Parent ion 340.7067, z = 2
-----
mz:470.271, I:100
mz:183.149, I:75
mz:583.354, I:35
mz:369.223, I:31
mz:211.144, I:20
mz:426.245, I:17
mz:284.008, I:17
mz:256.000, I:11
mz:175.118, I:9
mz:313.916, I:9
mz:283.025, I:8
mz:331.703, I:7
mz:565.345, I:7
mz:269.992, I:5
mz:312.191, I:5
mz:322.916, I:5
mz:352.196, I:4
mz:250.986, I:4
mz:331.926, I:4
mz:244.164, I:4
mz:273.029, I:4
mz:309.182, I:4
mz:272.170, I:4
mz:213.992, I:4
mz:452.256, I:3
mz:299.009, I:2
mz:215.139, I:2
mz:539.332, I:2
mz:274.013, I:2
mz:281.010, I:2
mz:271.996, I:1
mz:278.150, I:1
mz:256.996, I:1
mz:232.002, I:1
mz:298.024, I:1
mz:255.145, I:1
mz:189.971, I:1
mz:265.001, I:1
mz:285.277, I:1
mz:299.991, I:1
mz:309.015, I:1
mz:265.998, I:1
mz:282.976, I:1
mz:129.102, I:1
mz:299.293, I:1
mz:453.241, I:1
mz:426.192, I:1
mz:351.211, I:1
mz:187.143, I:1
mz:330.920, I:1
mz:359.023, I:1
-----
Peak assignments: 175.12 -> y1; 272.17 -> y2; 369.22 -> y3; 470.27 -> y4; 583.35 -> y5; 211.14 -> b2; 312.19 -> b3; 255.15 -> y2-NH3; 351.21 -> y3-H2O; 352.20 -> y3-NH3; 452.26 -> y4-H2O; 453.24 -> y4-NH3; 565.35 -> y5-H2O; 183.15 -> a2; 331.70 -> parent-H2O++; 187.14 -> internal IT-CO; 215.14 -> internal IT
Ranking:
  PITPPR 0.98
PTMs: none; Chemical formula: C31H53N9O8; Monoisotopic mass: 679.4017 Da; Mass error: -4.2 ppm; Measured neutral mass: 679.399 Da; Order not shown by the fragments: none

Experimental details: The sample material stems from Homo sapiens. Digestion enzyme: trypsin. The fragments were produced by HCD.